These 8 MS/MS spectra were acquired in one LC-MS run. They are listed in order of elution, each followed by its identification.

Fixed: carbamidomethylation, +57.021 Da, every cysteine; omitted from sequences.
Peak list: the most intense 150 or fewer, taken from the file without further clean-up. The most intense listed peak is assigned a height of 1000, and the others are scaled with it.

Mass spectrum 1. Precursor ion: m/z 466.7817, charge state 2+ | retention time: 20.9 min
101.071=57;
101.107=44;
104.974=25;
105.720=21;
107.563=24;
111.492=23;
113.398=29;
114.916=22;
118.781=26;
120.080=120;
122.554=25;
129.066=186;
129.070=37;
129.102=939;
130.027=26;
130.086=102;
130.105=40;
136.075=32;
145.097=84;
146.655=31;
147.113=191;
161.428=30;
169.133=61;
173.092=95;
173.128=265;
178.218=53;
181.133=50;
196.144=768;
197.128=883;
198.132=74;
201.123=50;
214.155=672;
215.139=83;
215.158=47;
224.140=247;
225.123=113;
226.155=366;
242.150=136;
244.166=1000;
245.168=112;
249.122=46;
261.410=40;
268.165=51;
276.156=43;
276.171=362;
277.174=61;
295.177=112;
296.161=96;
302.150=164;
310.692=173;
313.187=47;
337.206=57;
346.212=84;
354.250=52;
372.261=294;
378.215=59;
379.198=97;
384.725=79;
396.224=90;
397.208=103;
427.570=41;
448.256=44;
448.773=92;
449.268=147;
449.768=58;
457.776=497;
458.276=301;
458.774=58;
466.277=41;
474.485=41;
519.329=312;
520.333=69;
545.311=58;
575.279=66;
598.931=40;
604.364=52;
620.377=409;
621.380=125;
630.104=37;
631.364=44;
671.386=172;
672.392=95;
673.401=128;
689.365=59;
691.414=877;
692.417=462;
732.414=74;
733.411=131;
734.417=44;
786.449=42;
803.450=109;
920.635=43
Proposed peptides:
1) QIATFKPK	high
Mass error: -0.3 ppm
Peaks accounted for: y1 = 147.11; y2 = 244.17; y3 = 372.26; y4 = 519.33; y5 = 620.38; y5^2 = 310.69; y6 = 691.41; y6^2 = 346.21; b2 = 242.15; b3 = 313.19; b7 = 786.45; y1-18 = 129.10; y1-17 = 130.09; y2-18 = 226.16; y3-18 = 354.25; y6-18 = 673.40; y6-18^2 = 337.21; b2-18 = 224.14; b2-17 = 225.12; b3-18 = 295.18; b3-17 = 296.16; b4-18 = 396.22; b4-17 = 397.21; b6-18 = 671.39; b7-18^2 = 384.73; a1 = 101.07; a2 = 214.16; precursor-18^2 = 457.78; AT-28 internal = 145.10; AT internal = 173.09; TF internal = 249.12; FK internal = 276.17; ATFK internal = 448.26; imm K = 101.11; imm F = 120.08; y1-18 13C = 130.11; a2 13C = 215.16; y2 13C = 245.17; FK internal 13C = 277.17; precursor-18^2 13C = 458.28; precursor-18^2 13C2 = 458.77; y4 13C = 520.33; y5 13C = 621.38; b6-18 13C = 672.39; y6 13C = 692.42

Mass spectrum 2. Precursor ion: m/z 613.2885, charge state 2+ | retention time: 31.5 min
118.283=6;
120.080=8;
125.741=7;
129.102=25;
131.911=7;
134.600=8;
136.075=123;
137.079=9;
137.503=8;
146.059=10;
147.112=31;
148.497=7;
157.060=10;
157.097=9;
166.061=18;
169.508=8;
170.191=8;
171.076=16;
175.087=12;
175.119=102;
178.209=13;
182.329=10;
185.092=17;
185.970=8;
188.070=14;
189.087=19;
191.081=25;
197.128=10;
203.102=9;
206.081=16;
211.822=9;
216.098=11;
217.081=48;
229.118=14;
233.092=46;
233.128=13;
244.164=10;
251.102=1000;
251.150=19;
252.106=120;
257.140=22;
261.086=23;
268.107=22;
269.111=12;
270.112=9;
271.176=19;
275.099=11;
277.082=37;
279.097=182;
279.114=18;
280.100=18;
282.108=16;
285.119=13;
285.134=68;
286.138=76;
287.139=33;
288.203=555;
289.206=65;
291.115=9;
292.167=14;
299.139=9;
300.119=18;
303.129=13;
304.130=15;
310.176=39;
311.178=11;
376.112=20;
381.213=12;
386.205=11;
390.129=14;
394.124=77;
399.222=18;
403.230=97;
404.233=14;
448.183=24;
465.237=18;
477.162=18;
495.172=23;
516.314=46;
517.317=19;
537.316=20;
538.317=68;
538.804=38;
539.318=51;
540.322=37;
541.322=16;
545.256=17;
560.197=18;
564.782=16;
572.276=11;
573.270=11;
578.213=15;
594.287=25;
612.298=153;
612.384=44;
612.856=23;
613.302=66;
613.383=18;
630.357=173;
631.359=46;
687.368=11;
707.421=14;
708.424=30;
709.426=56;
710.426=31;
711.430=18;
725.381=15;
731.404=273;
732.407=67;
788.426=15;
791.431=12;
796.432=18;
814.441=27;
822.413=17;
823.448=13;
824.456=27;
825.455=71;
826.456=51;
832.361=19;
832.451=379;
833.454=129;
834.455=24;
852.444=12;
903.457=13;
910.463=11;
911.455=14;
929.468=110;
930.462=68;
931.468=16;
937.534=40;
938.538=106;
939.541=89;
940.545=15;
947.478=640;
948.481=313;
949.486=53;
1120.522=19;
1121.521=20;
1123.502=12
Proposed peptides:
1) DYDTTNLDIR	high
Mass error: +0.2 ppm
Peaks accounted for: y1 = 175.12; y2 = 288.20; y3 = 403.23; y4 = 516.31; y5 = 630.36; y6 = 731.40; y7 = 832.45; y8 = 947.48; b2 = 279.10; b3 = 394.12; b4 = 495.17; y2-17 = 271.18; y3-17 = 386.21; y7-18 = 814.44; y8-18 = 929.47; y8-18^2 = 465.24; b2-18 = 261.09; b3-18 = 376.11; b4-18 = 477.16; b5-18 = 578.21; a2 = 251.10; TT-18 internal = 185.09; DT-28 internal = 189.09; TT internal = 203.10; TN internal = 216.10; DT internal = 217.08; LD internal = 229.12; imm Y = 136.08; imm Y 13C = 137.08; a2 13C = 252.11; b2 13C = 280.10; y2 13C = 289.21; y3 13C = 404.23; y4 13C = 517.32; y5 13C = 631.36; y6 13C = 732.41; y7 13C = 833.45; y7 13C2 = 834.46; y8 13C = 948.48; y8 13C2 = 949.49

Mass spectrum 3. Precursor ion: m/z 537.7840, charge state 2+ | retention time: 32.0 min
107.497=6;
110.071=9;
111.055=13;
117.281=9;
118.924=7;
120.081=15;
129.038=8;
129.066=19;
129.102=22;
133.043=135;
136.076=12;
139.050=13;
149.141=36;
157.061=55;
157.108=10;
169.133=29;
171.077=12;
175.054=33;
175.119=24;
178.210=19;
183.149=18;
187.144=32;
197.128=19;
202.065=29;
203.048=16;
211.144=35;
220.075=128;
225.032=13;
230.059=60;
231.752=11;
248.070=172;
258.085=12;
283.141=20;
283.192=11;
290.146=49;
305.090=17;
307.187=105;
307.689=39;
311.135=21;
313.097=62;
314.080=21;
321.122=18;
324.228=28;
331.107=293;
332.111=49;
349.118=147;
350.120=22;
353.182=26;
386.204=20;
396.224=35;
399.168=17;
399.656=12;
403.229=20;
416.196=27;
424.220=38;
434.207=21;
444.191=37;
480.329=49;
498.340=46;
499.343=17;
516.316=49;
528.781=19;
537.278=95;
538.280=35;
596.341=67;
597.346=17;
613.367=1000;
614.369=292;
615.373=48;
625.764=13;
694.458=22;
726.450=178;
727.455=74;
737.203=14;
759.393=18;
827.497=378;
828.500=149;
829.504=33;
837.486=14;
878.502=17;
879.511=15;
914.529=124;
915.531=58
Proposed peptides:
1) CSTLPLIRD	high
Mass error: -0.4 ppm
Peaks accounted for: y2 = 290.15; y3 = 403.23; y4 = 516.32; y5 = 613.37; y5^2 = 307.19; y6 = 726.45; y7 = 827.50; y8 = 914.53; b2 = 248.07; b3 = 349.12; y3-17 = 386.20; y5-17 = 596.34; b2-18 = 230.06; b3-18 = 331.11; b4-18 = 444.19; a1 = 133.04; a2 = 220.08; a3 = 321.12; precursor-18^2 = 528.78; LP-28 internal = 183.15; LP internal = 211.14; LPL internal = 324.23; PLIR internal = 480.33; y5^2 13C = 307.69; b3-18 13C = 332.11; b3 13C = 350.12; y5-17 13C = 597.35; y5 13C = 614.37; y5 13C2 = 615.37; y6 13C = 727.46; y7 13C = 828.50; y7 13C2 = 829.50; y8 13C = 915.53

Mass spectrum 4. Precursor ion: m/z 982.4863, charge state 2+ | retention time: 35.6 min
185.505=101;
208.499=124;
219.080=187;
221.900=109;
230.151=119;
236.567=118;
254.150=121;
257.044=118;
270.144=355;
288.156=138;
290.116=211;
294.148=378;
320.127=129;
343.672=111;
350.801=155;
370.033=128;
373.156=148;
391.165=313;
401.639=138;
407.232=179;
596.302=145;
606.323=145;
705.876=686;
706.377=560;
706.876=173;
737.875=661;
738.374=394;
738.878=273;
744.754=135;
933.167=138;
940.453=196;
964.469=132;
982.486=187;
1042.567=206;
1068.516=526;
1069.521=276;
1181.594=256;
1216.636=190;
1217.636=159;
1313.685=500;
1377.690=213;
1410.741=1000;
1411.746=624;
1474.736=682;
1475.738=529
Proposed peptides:
1) VTSMAPPSSGGICLAQIM[Oxidation]K	fairly high
Mass error: +0.2 ppm
Peaks accounted for: y2 = 294.15; y3 = 407.23; y5 = 606.32; y13 = 1377.69; y14 = 1474.74; y14^2 = 737.88; b3 = 288.16; y2-64 = 230.15; y10-64 = 1042.57; y12-64 = 1216.64; y13-64 = 1313.69; y14-64 = 1410.74; y14-64^2 = 705.88; b3-18 = 270.14; precursor^2 = 982.49; SMA internal = 290.12; TSM internal = 320.13; TSMA internal = 391.17; y14-64^2 13C = 706.38; y14-64^2 13C2 = 706.88; y14^2 13C = 738.37; y14^2 13C2 = 738.88; y12-64 13C = 1217.64; y14-64 13C = 1411.75; y14 13C = 1475.74

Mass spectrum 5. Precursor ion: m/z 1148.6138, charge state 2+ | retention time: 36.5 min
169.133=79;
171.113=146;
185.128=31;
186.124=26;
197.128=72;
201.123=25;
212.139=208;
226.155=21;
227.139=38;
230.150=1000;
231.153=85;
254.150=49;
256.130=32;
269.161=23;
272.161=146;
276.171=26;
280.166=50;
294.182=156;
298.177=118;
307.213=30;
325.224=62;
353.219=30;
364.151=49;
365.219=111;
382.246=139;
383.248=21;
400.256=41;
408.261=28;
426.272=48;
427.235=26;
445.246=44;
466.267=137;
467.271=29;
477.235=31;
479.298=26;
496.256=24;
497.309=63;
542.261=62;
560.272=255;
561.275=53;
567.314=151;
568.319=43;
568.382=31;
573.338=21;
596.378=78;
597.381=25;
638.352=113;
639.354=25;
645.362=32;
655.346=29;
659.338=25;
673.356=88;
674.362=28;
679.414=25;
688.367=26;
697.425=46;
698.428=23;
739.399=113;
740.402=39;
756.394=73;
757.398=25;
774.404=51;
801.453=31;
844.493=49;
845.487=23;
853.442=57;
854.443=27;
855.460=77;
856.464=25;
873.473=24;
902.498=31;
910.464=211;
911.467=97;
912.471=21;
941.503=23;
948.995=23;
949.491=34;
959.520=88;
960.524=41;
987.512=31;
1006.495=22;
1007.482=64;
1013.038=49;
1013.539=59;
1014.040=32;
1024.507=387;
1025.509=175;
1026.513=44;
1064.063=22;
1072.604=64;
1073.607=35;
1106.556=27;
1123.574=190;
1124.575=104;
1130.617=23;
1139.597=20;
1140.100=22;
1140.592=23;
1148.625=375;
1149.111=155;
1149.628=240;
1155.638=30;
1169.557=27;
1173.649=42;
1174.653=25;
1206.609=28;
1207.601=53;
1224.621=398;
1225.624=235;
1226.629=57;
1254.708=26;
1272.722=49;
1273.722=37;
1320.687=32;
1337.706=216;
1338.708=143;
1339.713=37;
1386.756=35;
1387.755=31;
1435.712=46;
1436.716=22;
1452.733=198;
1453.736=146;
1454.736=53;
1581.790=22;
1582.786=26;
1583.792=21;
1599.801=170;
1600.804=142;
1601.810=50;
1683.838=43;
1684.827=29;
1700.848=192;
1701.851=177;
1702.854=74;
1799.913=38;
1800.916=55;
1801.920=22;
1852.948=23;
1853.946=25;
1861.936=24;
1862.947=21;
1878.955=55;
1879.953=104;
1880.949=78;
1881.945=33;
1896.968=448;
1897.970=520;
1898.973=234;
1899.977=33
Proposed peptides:
1) GITKPVTFDITVNGNTATTAFK	high
Mass error: +0.9 ppm
Peaks accounted for: y2 = 294.18; y3 = 365.22; y4 = 466.27; y5 = 567.31; y6 = 638.35; y7 = 739.40; y8 = 853.44; y9 = 910.46; y10 = 1024.51; y11 = 1123.57; y12 = 1224.62; y13 = 1337.71; y14 = 1452.73; y15 = 1599.80; y16 = 1700.85; y17 = 1799.91; y18 = 1896.97; y18^2 = 949.00; y19^2 = 1013.04; b2 = 171.11; b3 = 272.16; b4 = 400.26; b5 = 497.31; b6 = 596.38; b7 = 697.43; b8 = 844.49; b9 = 959.52; b10 = 1072.60; b11 = 1173.65; b12 = 1272.72; b13 = 1386.76; y2-18 = 276.17; y10-18 = 1006.50; y10-17 = 1007.48; y11-17 = 1106.56; y12-18 = 1206.61; y12-17 = 1207.60; y13-17 = 1320.69; y14-17 = 1435.71; y15-18 = 1581.79; y15-17 = 1582.79; y16-17 = 1683.84; y18-18 = 1878.96; y18-17 = 1879.95; b3-18 = 254.15; b4-18 = 382.25; b5-18 = 479.30; b7-18 = 679.41; b9-18 = 941.50; b11-18 = 1155.64; b12-18 = 1254.71; a6 = 568.38; PV-28 internal = 169.13; PV internal = 197.13; VT internal = 201.12; TK-18 internal = 212.14; KP internal = 226.16; TK internal = 230.15; PVT-18 internal = 280.17; PVT internal = 298.18; KPV internal = 325.22; TFD internal = 364.15; TKPV internal = 426.27; PVTF internal = 445.25; TFDI internal = 477.24; PVTFD internal = 560.27; PVTFDI internal = 673.36; TK internal 13C = 231.15; b4-18 13C = 383.25; y4 13C = 467.27; PVTFD internal 13C = 561.28; y5 13C = 568.32; b6 13C = 597.38; y6 13C = 639.35; PVTFDI internal 13C = 674.36; b7 13C = 698.43; y7 13C = 740.40; y8 13C = 854.44; y9 13C = 911.47; y9 13C2 = 912.47; y18^2 13C = 949.49; b9 13C = 960.52; y19^2 13C = 1013.54; y19^2 13C2 = 1014.04; y10 13C = 1025.51; y10 13C2 = 1026.51; b10 13C = 1073.61; y11 13C = 1124.58; b11 13C = 1174.65; y12 13C = 1225.62; y12 13C2 = 1226.63; b12 13C = 1273.72; y13 13C = 1338.71; y13 13C2 = 1339.71; b13 13C = 1387.76; y14-17 13C = 1436.72; y14 13C = 1453.74; y14 13C2 = 1454.74; y15-17 13C = 1583.79; y15 13C = 1600.80; y15 13C2 = 1601.81; y16-17 13C = 1684.83; y16 13C = 1701.85; y16 13C2 = 1702.85; y17 13C = 1800.92; y17 13C2 = 1801.92; y18-17 13C = 1880.95; y18-17 13C2 = 1881.95; y18 13C = 1897.97; y18 13C2 = 1898.97; y18 13C3 = 1899.98

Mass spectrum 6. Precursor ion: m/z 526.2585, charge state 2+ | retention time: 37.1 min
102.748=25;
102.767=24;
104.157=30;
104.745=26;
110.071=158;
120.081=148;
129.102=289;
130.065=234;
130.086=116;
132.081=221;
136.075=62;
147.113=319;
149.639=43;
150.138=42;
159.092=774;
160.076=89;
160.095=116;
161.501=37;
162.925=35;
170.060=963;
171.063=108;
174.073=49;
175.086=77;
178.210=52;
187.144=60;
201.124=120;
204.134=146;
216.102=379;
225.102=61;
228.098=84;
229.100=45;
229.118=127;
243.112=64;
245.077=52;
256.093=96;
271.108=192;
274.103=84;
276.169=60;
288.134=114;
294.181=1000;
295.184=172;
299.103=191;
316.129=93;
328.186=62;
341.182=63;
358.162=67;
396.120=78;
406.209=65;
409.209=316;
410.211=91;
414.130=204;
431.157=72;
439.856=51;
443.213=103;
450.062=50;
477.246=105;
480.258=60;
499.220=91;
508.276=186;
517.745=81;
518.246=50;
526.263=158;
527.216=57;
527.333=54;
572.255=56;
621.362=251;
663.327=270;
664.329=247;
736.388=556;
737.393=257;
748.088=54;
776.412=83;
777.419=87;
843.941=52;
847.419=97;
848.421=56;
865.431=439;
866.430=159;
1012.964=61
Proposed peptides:
1) WEDIVDFK	high
Mass error: +0.2 ppm
Peaks accounted for: y1 = 147.11; y2 = 294.18; y3 = 409.21; y4 = 508.28; y5 = 621.36; y6 = 736.39; y7 = 865.43; b2 = 316.13; b3 = 431.16; y1-18 = 129.10; y1-17 = 130.09; y2-18 = 276.17; y7-18 = 847.42; a2 = 288.13; precursor-17^2 = 517.75; precursor^2 = 526.26; DI-28 internal = 201.12; DI internal = 229.12; ED internal = 245.08; DIV internal = 328.19; EDI internal = 358.16; DIVD internal = 443.21; imm F = 120.08; imm W = 159.09; imm W 13C = 160.10; y2 13C = 295.18; y3 13C = 410.21; precursor-17^2 13C = 518.25; y6 13C = 737.39; y7-18 13C = 848.42; y7 13C = 866.43

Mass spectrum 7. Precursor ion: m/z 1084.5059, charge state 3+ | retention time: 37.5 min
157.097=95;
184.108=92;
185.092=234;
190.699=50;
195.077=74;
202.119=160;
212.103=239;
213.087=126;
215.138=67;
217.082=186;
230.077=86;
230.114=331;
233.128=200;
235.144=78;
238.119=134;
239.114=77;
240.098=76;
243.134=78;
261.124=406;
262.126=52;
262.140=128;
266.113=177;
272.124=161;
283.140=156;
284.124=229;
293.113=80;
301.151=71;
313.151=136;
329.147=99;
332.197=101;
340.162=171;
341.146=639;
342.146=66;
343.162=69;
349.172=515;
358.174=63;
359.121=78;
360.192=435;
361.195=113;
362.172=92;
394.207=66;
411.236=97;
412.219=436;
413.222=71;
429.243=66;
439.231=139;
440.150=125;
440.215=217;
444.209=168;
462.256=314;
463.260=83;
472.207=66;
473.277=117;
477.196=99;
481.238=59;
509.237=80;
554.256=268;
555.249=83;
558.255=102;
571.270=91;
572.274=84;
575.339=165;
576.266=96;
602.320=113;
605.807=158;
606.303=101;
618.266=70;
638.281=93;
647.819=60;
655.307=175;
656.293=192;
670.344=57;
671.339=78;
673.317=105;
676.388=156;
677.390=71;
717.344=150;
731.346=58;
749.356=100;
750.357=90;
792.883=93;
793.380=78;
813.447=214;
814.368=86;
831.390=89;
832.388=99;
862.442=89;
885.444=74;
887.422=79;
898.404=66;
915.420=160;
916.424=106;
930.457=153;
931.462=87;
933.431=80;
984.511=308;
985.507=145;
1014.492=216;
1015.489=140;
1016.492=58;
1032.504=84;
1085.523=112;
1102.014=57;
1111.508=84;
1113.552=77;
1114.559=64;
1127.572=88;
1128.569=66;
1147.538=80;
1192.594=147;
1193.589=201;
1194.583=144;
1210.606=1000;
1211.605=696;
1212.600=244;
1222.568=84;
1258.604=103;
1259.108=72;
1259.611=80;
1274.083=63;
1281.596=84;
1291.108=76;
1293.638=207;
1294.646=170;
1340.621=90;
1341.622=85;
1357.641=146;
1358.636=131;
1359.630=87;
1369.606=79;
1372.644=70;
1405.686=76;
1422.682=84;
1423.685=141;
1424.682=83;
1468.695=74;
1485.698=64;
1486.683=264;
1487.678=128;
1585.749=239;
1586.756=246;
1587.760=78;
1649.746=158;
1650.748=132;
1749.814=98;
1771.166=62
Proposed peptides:
1) QTAGVDTPYVLEDNVYEM[Oxidation]PEGNHTIISDK	high
Mass error: -0.5 ppm
Peaks accounted for: y2 = 262.14; y3 = 349.17; y4 = 462.26; y5 = 575.34; y6 = 676.39; y7 = 813.45; y9 = 984.51; y10 = 1113.55; y11 = 1210.61; y11^2 = 605.81; y12 = 1357.64; y13 = 1486.68; y14 = 1649.75; y23^2 = 1340.62; b2 = 230.11; b3 = 301.15; b4 = 358.17; b7 = 673.32; b9 = 933.43; b10 = 1032.50; y11-18 = 1192.59; y11-17 = 1193.59; y12-64 = 1293.64; y13-64 = 1422.68; y22-17^2 = 1281.60; b2-18 = 212.10; b2-17 = 213.09; b3-18 = 283.14; b3-17 = 284.12; b4-18 = 340.16; b4-17 = 341.15; b5-18 = 439.23; b5-17 = 440.22; b6-18 = 554.26; b7-18 = 655.31; b7-17 = 656.29; b9-18 = 915.42; b10-18 = 1014.49; b11-18 = 1127.57; b14-18 = 1485.70; b15-17 = 1585.75; a2 = 202.12; GV internal = 157.10; TI internal = 215.14; DT internal = 217.08; DN internal = 230.08; PY-28 internal = 233.13; HT internal = 239.11; LE internal = 243.13; PY internal = 261.12; GVD internal = 272.12; YE internal = 293.11; DNV internal = 329.15; AGVD internal = 343.16; EDN internal = 359.12; PYV internal = 360.19; TPY internal = 362.17; YEM[Oxidation] internal = 440.15; LEDN internal = 472.21; PYVL internal = 473.28; DTPY internal = 477.20; PYVLE internal = 602.32; PYVLED internal = 717.34; PY internal 13C = 262.13; b4-17 13C = 342.15; PYV internal 13C = 361.20; y4 13C = 463.26; y6 13C = 677.39; b9-18 13C = 916.42; y9 13C = 985.51; b10-18 13C = 1015.49; b10-18 13C2 = 1016.49; y10 13C = 1114.56; b11-18 13C = 1128.57; y11-17 13C = 1194.58; y11 13C = 1211.61; y11 13C2 = 1212.60; y12-64 13C = 1294.65; y12 13C = 1358.64; y12 13C2 = 1359.63; y13-64 13C = 1423.69; y13-64 13C2 = 1424.68; y13 13C = 1487.68; b15-17 13C = 1586.76; b15-17 13C2 = 1587.76; y14 13C = 1650.75

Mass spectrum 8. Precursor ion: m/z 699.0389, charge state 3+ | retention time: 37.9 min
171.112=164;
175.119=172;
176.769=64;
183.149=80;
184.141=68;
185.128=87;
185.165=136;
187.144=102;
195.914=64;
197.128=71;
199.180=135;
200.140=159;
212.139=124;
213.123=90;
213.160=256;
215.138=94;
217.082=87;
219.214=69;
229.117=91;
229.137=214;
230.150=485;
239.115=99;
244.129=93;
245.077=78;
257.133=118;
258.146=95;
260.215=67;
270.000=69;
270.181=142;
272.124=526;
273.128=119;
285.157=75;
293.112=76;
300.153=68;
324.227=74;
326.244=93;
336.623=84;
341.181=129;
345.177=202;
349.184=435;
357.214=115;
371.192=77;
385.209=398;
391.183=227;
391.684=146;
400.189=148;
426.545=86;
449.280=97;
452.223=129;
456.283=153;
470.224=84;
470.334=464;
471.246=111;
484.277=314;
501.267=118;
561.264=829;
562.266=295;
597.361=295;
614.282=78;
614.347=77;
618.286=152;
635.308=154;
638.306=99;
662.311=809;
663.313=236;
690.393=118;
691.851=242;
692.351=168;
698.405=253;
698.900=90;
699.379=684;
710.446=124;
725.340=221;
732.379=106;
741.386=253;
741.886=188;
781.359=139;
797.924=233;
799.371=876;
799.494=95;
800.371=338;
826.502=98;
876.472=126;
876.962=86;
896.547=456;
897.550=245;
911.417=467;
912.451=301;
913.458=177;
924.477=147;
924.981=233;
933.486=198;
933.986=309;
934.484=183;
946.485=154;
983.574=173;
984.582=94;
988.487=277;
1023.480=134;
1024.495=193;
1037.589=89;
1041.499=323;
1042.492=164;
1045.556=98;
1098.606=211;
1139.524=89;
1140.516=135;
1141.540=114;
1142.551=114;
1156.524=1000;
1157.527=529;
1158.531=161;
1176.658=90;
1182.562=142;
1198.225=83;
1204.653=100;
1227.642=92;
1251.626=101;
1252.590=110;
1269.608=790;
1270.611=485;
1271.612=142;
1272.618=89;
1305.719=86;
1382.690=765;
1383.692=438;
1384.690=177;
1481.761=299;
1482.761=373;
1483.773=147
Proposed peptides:
1) TKDGVIVLIDEIHTPDSSR	high
Mass error: -0.4 ppm
Peaks accounted for: y1 = 175.12; y3 = 349.18; y5 = 561.26; y6 = 662.31; y7 = 799.37; y7^2 = 400.19; y8 = 912.45; y9 = 1041.50; y10 = 1156.52; y11 = 1269.61; y11^2 = 635.31; y12 = 1382.69; y12^2 = 691.85; y13 = 1481.76; y13^2 = 741.39; y14^2 = 797.92; y17^2 = 933.49; b2 = 230.15; b3 = 345.18; b5 = 501.27; b6 = 614.35; b7^2 = 357.21; b8 = 826.50; y7-18 = 781.36; y7-18^2 = 391.18; y9-18 = 1023.48; y11-17 = 1252.59; y13-18^2 = 732.38; y17-18^2 = 924.48; b2-18 = 212.14; b2-17 = 213.12; b10-17 = 1037.59; VI-28 internal = 185.17; VI internal = 213.16; DE-28 internal = 217.08; ID internal = 229.12; HT internal = 239.12; KD internal = 244.13; DE internal = 245.08; GVI internal = 270.18; DGV internal = 272.12; IVL internal = 326.24; DGVI internal = 385.21; LIDE internal = 471.25; DGV internal 13C = 273.13; y7-18^2 13C = 391.68; y5 13C = 562.27; y6 13C = 663.31; y12^2 13C = 692.35; y13^2 13C = 741.89; y7 13C = 800.37; y8 13C = 913.46; y17-18^2 13C = 924.98; y17^2 13C = 933.99; y17^2 13C2 = 934.48; y10 13C = 1157.53; y10 13C2 = 1158.53; y11 13C = 1270.61; y11 13C2 = 1271.61; y11 13C3 = 1272.62; y12 13C = 1383.69; y12 13C2 = 1384.69; y13 13C = 1482.76; y13 13C2 = 1483.77

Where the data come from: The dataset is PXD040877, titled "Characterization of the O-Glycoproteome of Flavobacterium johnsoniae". Sample organism: Flavobacterium johnsoniae UW101. Experimental condition: strain: UW101; extract: SDS-PAGE gel bands, trypsin digest. Enzyme: trypsin. Recorded on Orbitrap Fusion Lumos.